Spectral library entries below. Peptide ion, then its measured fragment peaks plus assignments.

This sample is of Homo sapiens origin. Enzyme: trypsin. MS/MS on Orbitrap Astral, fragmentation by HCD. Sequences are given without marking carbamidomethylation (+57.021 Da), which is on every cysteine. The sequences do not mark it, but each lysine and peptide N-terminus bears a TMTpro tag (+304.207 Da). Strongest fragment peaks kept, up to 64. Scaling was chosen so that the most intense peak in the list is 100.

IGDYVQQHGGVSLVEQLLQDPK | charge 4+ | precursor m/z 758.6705
110.071 11 Imm-H
120.081 6
136.075 8 Imm-Y
181.060 4
214.154 4 QL-CO internal
230.170 6
240.097 8 EQ-H2O internal
242.150 3 QL internal
258.108 7 EQ internal
274.690 16 y2^2+
357.177 11 VEQ internal
388.286 5
418.301 5 b1
448.279 6
451.320 20 y1
466.248 4
540.264 3
547.372 4
548.371 100 y2
551.302 3
590.346 13 b3
604.365 3
609.835 4
623.331 5 b8^2+
643.326 4 b9-NH3^2+
651.842 12 b9^2+
663.400 11 y3
667.411 4
680.349 8 b10^2+
715.884 10
729.886 23 b11^2+
744.414 5
750.404 4
751.911 5
753.408 14 b4
754.908 7
764.396 45 b12-H2O^2+
773.397 30 b12^2+
774.433 14 y4-NH3
791.460 9 y4
807.448 8
815.943 6
820.937 36 b13-H2O^2+
829.940 31 b13^2+
840.463 4
852.475 8 b5
865.484 4
871.436 4
879.481 25 b14^2+
904.551 4 y5
943.998 19 b15^2+
952.512 5
963.175 4
971.188 3
976.995 5
980.537 4 b6
999.024 4 b16-H2O^2+
1008.024 20 b16^2+
1028.544 4
1064.570 11 b17^2+
1108.599 4 b7
1133.211 4
1157.843 5
1573.350 6
Assignment confidence: 99%

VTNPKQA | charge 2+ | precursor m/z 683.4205
180.173 5
230.169 21
232.176 4
233.180 10
234.183 17
305.217 34
376.288 26 a1
387.235 5
388.287 15
404.285 76 b1
461.302 9
505.331 22 b2
518.305 4
574.869 22 b5^2+
585.333 13
587.329 5
590.338 6
591.383 13 a3
592.349 4
601.366 6 b3-H2O
619.376 61 b3
624.897 10
638.893 15 b6^2+
647.907 10
650.411 9 y3
651.889 4
658.422 8 PKQ internal
660.419 4
660.921 8
674.910 14 precursor-NH3^2+
676.432 4
681.357 5
685.413 12
699.376 4
730.449 4 y4-NH3
733.449 6
747.469 100 y4
800.424 7
805.438 4
861.508 12 y5
873.514 4
945.541 4 y6-NH3
962.558 25 y6
986.599 9
992.607 5
994.612 4
1041.569 5
1061.635 10
1114.661 8
1116.653 5
1119.657 4
1120.657 8
1132.668 6
1136.673 11
1186.608 6
1186.684 6
1187.597 6
1191.680 7
1203.634 5
1203.709 59
1204.633 37
1205.697 25
1208.699 21
1209.707 33
Assignment confidence: 99%

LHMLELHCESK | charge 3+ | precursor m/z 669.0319
110.071 100 Imm-H
223.154 7 LH-CO internal
230.169 14
233.181 8
251.150 10 LH internal
270.103 4 HC-CO internal
277.682 5
278.182 25 b2^2+
298.096 9 HC internal
305.214 18 tag ion
343.702 23 b3^2+
380.198 7
386.245 6
388.285 5
390.302 13 a1
400.243 8 b4^2+
418.298 36 b1
450.768 11
451.318 19 y1
464.264 12
464.764 68 b5^2+
482.745 27 y5^2+
511.234 8 HMLE internal
521.306 18 b6^2+
527.370 6
538.351 27 y2
555.356 33 b2
575.836 20
589.838 7 b7^2+
593.642 5
610.554 5
624.343 11
648.413 4
649.380 5 y3-H2O
654.888 6
658.402 6 a3
660.351 6 y8^2+
663.899 44
666.393 5
667.395 26 y3
686.396 25 b3
717.594 4
734.373 8 b9^2+
761.380 4
771.493 5
776.583 5
794.399 7 y10^2+
799.480 18 b4
826.420 4
827.424 51 y4
900.529 7 a5
917.491 5
921.987 7
924.477 5
925.484 9
928.525 55 b5
964.479 24 y5
1013.611 5 a6
1041.607 30 b6
1050.227 5
1077.567 8 y6
1091.887 4
1159.614 5
1169.958 4
Assignment confidence: 99%